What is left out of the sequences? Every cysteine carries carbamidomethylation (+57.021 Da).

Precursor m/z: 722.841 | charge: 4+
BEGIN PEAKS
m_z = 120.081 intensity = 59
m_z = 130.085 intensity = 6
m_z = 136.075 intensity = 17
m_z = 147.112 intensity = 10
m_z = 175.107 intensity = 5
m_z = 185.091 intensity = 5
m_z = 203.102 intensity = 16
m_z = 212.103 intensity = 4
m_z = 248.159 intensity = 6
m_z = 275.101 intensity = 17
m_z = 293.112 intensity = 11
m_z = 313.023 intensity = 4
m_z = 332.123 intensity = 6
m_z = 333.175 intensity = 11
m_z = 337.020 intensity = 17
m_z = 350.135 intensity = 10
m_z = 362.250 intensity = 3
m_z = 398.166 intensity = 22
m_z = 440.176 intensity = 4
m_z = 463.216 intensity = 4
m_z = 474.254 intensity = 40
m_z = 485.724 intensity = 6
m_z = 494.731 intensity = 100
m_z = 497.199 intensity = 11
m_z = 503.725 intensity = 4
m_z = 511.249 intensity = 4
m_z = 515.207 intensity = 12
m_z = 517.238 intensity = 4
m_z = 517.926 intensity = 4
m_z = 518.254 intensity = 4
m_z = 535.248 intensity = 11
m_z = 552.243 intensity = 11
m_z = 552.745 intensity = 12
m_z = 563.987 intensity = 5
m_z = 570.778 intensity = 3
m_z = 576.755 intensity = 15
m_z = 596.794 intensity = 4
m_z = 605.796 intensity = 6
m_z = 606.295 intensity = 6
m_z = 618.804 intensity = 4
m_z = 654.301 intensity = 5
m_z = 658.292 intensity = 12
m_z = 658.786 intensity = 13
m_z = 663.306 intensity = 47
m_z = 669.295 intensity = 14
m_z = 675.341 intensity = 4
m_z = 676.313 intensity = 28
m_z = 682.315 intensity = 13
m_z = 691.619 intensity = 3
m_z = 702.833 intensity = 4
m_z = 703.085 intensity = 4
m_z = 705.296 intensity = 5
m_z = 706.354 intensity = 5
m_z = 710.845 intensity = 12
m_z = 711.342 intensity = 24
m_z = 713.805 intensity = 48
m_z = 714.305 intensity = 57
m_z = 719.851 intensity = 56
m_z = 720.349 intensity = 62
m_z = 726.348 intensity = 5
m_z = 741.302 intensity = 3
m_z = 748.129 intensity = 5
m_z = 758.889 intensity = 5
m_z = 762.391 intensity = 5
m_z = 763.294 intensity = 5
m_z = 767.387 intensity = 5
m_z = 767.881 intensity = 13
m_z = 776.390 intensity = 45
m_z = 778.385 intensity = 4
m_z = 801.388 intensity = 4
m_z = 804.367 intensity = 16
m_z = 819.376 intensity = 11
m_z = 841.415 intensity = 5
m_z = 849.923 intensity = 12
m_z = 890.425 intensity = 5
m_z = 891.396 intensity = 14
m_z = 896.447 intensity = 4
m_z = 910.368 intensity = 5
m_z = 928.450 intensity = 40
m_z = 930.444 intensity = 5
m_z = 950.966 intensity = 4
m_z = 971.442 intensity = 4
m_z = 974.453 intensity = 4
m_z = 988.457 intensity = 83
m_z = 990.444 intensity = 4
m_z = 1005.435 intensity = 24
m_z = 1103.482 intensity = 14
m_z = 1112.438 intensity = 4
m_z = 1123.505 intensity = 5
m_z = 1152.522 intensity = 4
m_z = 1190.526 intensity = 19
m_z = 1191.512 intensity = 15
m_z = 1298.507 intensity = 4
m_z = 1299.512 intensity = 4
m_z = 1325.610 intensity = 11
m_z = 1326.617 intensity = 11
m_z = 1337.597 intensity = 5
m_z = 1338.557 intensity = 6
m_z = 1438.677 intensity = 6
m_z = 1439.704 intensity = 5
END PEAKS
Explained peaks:
147.112,y1 +K
248.159,y2 +T
474.254,y4 +PE
676.313,y6 +SD
804.367,y7 +Q
891.396,y8 +S
988.457,y9 +P
494.731,y9++
1103.482,y10 +D
552.243,y10++
1190.526,y11 +S
1337.597,y12 +F
669.295,y12++
203.102,b2 +TT
928.450,b8
605.796,b11++ +PNA
1325.610,b12 +D
663.306,b12++
1438.677,b13 +L
719.851,b13++
776.390,b14++ +L
849.923,b15++ +F
950.966,b17++ +SD
130.085,y1-NH3
971.442,y9-NH3
485.724,y9-H2O++
185.091,b2-H2O
596.794,b11-H2O++
654.301,b12-H2O++
710.845,b13-H2O++
711.342,b13-NH3++
767.387,b14-H2O++
767.881,b14-NH3++
841.415,b15-NH3++
175.107,a2
212.103,int(PN)
332.123,int(FSD-H2O)
350.135,int(FSD)
398.166,int(PNAD)
463.216,int(LFSD)
511.249,int(PNADL)
515.207,int(PSQSD)
120.081,imm(F)
552.745,y10++ M+1
606.295,b11++ M+1
720.349,b13++ M+1
1326.617,b12 M+1
Sequences that fit:
1. TTAIEHFQPNADLLFSDPSQSDPETK, probability 99%
Mods: none

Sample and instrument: The biological material was derived from Homo sapiens. The fragments were produced by HCD.